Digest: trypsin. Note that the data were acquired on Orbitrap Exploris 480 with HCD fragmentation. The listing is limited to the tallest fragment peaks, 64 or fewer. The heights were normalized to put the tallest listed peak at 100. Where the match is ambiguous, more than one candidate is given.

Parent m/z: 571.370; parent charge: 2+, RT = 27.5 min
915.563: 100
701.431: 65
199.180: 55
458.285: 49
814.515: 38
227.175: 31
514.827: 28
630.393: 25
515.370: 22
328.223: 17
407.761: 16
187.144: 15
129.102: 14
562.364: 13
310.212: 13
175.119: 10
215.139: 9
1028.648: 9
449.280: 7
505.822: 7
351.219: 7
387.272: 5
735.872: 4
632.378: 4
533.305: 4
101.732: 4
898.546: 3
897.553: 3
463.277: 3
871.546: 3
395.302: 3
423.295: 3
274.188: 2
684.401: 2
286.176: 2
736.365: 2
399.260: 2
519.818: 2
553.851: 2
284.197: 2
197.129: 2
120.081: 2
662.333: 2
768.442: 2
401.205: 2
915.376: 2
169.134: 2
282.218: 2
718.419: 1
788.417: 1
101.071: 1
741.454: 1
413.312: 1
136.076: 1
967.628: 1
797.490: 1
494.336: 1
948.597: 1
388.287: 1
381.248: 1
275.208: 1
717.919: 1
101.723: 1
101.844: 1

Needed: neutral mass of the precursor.
Computed: 1140.725 Da. Method: (m/z − 1.00728) × 2.

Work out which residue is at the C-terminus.
R, arginine.

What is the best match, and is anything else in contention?
  LLTLADKLVR (0.99)

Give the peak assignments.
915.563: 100 y8
701.431: 65 y6
199.180: 55 a2
458.285: 49 y8++
814.515: 38 y7
227.175: 31 b2
514.827: 28 y9++
630.393: 25 y5
515.370: 22 y4
328.223: 17 b3
407.761: 16 y7++
187.144: 15 internal LT-CO
129.102: 14 ?
562.364: 13 parent-H2O++
310.212: 13 b3-H2O
175.119: 10 y1
215.139: 9 internal LT
1028.648: 9 y9
449.280: 7 y8-H2O++
505.822: 7 y9-H2O++
351.219: 7 y6++
387.272: 5 y3
735.872: 4 ?
632.378: 4 ?
533.305: 4 ?
101.732: 4 ?
898.546: 3 ?
897.553: 3 y8-H2O
463.277: 3 ?
871.546: 3 ?
395.302: 3 ?
423.295: 3 b4-H2O
274.188: 2 y2
684.401: 2 y6-NH3
286.176: 2 internal TLA
736.365: 2 ?
399.260: 2 internal LTLA
519.818: 2 ?
553.851: 2 ?
284.197: 2 ?
197.129: 2 internal LT-H2O
120.081: 2 ?
662.333: 2 ?
768.442: 2 ?
401.205: 2 internal TLAD
915.376: 2 ?
169.134: 2 ?
282.218: 2 ?
718.419: 1 ?
788.417: 1 ?
101.071: 1 ?
741.454: 1 ?
413.312: 1 ?
136.076: 1 ?
967.628: 1 b9
797.490: 1 y7-NH3
494.336: 1 b5-H2O
948.597: 1 ?
388.287: 1 ?
381.248: 1 ?
275.208: 1 ?
717.919: 1 ?
101.723: 1 ?
101.844: 1 ?

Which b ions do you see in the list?
b2, b3 and b9.

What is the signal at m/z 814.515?
m/z 814.515 is y7: the last 7 residues (LADKLVR), charge 1+.

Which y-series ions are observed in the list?
y1, y2, y3, y4, y5, y6, y7, y8 and y9.